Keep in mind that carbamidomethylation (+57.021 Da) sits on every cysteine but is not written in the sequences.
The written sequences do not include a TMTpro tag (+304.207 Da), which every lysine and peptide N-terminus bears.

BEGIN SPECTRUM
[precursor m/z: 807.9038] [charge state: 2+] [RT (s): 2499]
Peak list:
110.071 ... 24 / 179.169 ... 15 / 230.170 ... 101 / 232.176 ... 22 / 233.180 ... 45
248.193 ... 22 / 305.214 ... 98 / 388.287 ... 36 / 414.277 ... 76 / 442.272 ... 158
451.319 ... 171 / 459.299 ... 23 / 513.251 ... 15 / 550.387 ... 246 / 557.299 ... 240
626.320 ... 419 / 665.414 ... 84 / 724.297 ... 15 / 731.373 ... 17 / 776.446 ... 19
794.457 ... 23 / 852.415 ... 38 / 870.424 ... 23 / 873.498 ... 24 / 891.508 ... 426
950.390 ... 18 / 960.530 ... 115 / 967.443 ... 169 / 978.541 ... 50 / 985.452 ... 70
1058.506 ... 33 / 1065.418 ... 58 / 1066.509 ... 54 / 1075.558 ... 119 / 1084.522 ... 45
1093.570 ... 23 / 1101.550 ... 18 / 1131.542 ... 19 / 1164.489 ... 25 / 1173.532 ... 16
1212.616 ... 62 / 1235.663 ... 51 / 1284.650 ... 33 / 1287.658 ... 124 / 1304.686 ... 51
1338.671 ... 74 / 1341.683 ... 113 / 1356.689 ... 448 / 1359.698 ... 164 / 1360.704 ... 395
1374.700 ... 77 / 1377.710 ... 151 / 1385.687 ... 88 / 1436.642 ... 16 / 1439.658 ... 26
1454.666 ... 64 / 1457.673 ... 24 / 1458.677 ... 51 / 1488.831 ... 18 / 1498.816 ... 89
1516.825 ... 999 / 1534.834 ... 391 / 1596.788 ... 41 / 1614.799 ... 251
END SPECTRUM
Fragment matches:
* 451.32 = y1
* 550.39 = y2
* 665.41 = y3
* 794.46 = y4
* 891.51 = y5
* 1058.51 = y6
* 1173.53 = y7
* 442.27 = b1
* 557.30 = b2
* 724.30 = b3
* 950.39 = b5
* 1065.42 = b6
* 1164.49 = b7
* 776.45 = y4-H2O
* 873.50 = y5-H2O
* 960.53 = y6-H3PO4
* 1075.56 = y7-H3PO4
* 626.32 = b3-H3PO4
* 852.42 = b5-H3PO4
* 967.44 = b6-H3PO4
* 1066.51 = b7-H3PO4
* 414.28 = a1
* 1614.80 = parent
* 110.07 = immonium H
* 305.21 = cleaved tag
Best match: HDS(+79.97)PEDVK
Conf.: almost certain, 99%
Alternative assignments: none
Bonds covered: 7 of 7
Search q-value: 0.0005
Protein: Stress-induced-phosphoprotein 1 (Stip1, O35814)
Species: Rattus norvegicus

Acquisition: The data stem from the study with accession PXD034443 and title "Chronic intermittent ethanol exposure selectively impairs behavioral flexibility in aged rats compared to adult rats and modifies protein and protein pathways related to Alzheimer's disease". Source organism: Rattus norvegicus. Experimental condition: material: hippocampus; time: aged (70 weeks old at start); extract: phosphopeptide enrichment; tmt mix: ethanol gavage and water gavage rats; fraction: 11. The digesting enzyme was trypsin. The measurements were made on Q Exactive HF.